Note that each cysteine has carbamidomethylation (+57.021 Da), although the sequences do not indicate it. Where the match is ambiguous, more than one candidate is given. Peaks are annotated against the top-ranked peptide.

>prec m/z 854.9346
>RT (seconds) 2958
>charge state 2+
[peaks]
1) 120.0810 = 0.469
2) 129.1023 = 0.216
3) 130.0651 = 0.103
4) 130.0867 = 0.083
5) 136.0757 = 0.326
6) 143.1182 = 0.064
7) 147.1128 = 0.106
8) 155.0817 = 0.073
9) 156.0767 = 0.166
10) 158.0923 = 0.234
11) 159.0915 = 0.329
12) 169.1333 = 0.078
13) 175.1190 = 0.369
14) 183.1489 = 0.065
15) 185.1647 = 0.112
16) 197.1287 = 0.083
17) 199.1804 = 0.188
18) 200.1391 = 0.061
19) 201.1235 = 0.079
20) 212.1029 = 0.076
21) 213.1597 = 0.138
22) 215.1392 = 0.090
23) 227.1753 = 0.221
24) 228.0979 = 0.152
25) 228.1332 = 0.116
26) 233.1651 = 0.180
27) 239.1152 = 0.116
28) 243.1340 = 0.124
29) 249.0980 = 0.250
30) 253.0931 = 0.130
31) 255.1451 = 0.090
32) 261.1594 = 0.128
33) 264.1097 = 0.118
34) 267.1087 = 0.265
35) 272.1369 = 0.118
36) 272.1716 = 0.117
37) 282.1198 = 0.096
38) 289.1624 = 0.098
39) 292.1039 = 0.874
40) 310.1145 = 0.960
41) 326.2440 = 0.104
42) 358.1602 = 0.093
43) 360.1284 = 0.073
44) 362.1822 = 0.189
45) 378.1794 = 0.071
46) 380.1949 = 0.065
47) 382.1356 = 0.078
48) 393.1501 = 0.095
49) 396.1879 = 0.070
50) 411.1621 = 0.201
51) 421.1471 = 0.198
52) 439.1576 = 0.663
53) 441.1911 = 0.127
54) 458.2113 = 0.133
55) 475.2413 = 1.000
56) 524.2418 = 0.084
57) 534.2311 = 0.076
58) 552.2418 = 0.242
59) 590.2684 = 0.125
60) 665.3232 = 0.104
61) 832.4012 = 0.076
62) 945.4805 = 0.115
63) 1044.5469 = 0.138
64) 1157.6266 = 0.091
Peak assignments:
175.1190	y1
289.1624	y3
475.2413	y4
590.2684	y5
832.4012	y7
945.4805	y8
1044.5469	y9
1157.6266	y10
310.1145	b3
439.1576	b4
552.2418	b5
665.3232	b6
158.0923	y1-NH3
272.1369	y3-NH3
458.2113	y4-NH3
292.1039	b3-H2O
421.1471	b4-H2O
534.2311	b5-H2O
282.1198	a3
411.1621	a4
185.1647	LV-CO internal
199.1804	LL-CO internal
213.1597	LV internal
215.1392	EL-CO internal
227.1753	LL internal
239.1152	HE-CO internal
243.1340	EL internal
249.0980	HE-H2O internal
253.0931	DH internal
267.1087	HE internal
326.2440	LLV internal
358.1602	LED internal
362.1822	HEL-H2O internal
380.1949	HEL internal
382.1356	DHE internal
159.0915	W immonium
Likeliest peptide: GDHELLVLLEDWGGR
Posterior probability: 0.99
Mods: none | Elemental formula: C76H117N21O24 | Monoisotopic mass: 1707.8580 Da | Precursor mass error: -2.0 ppm | Explained intensity: 71% | Bonds covered: 10 of 14 | Protein's organism: Homo sapiens | Measured neutral mass: 1707.855 Da

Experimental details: The sample under study is from Homo sapiens. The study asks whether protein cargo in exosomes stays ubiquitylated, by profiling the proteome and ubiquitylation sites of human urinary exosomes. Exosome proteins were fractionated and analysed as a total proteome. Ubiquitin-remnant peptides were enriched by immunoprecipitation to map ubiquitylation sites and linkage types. The digesting enzyme was trypsin. The peptide ions were fragmented by HCD.